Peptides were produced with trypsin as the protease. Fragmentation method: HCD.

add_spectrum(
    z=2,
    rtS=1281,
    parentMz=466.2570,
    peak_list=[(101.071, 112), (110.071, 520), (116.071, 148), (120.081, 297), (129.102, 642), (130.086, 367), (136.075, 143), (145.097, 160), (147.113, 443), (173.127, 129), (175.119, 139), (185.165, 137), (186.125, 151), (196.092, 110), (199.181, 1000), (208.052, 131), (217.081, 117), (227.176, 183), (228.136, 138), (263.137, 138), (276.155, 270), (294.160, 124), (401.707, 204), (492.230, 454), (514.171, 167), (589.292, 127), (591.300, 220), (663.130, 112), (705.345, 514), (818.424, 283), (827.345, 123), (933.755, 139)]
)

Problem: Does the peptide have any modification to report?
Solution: No, none.

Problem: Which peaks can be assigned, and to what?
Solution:
129.102  y1-H2O
130.086  y1-NH3
147.113  y1
199.181  a2
217.081  int. SE
227.176  b2
228.136  int. LN
276.155  y2
492.230  y4
591.300  y5
705.345  y6
818.424  y7

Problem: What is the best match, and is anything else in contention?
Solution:
* LLNVSEEK: 0.99

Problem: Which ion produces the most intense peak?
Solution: The signal at m/z 199.181 is annotated a2: the first 2 residues (LL), charge 1+, minus CO.

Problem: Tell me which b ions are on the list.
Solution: b2.

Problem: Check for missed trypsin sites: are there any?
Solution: Zero missed sites.